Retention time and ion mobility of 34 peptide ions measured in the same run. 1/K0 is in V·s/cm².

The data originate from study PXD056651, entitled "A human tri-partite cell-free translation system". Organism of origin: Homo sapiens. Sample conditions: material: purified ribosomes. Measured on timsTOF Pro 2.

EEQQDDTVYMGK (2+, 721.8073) RT 28.0 min; 1/K0 = 0.955
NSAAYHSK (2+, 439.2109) RT 1.5 min; 1/K0 = 0.770
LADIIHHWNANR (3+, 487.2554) RT 44.7 min; 1/K0 = 0.806
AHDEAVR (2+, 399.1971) RT 5.3 min; 1/K0 = 0.752
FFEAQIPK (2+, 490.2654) RT 58.7 min; 1/K0 = 0.844
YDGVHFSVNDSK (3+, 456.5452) RT 39.4 min; 1/K0 = 0.748
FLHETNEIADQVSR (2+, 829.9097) RT 44.8 min; 1/K0 = 1.042
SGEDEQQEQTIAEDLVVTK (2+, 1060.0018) RT 69.8 min; 1/K0 = 1.156
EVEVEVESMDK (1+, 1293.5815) RT 45.2 min; 1/K0 = 1.553
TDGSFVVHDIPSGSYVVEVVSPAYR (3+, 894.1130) RT 91.0 min; 1/K0 = 1.117
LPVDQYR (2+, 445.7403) RT 31.0 min; 1/K0 = 0.807
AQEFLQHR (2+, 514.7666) RT 19.0 min; 1/K0 = 0.836
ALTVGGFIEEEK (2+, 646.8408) RT 69.1 min; 1/K0 = 0.974
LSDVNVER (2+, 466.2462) RT 23.0 min; 1/K0 = 0.820
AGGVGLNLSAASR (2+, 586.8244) RT 49.3 min; 1/K0 = 0.894
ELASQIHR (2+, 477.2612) RT 16.6 min; 1/K0 = 0.796
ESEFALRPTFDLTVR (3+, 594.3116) RT 82.2 min; 1/K0 = 0.820
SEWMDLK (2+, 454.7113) RT 52.7 min; 1/K0 = 0.773
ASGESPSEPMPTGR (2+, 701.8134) RT 25.8 min; 1/K0 = 0.914
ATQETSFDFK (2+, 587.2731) RT 43.2 min; 1/K0 = 0.890
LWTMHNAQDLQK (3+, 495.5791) RT 43.3 min; 1/K0 = 0.740
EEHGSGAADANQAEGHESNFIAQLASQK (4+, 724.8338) RT 58.5 min; 1/K0 = 0.952
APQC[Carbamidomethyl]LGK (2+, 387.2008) RT 11.2 min; 1/K0 = 0.735
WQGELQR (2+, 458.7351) RT 25.4 min; 1/K0 = 0.806
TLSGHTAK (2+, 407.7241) RT 4.9 min; 1/K0 = 0.757
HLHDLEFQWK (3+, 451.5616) RT 53.5 min; 1/K0 = 0.764
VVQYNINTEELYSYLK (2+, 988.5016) RT 92.0 min; 1/K0 = 1.163
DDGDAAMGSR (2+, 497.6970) RT 11.6 min; 1/K0 = 0.778
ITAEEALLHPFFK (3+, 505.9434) RT 86.6 min; 1/K0 = 0.790
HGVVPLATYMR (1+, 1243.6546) RT 55.6 min; 1/K0 = 1.544
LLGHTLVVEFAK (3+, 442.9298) RT 69.0 min; 1/K0 = 0.765
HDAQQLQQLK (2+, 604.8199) RT 19.8 min; 1/K0 = 0.904
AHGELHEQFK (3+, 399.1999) RT 12.2 min; 1/K0 = 0.746
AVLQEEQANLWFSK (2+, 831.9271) RT 77.8 min; 1/K0 = 1.064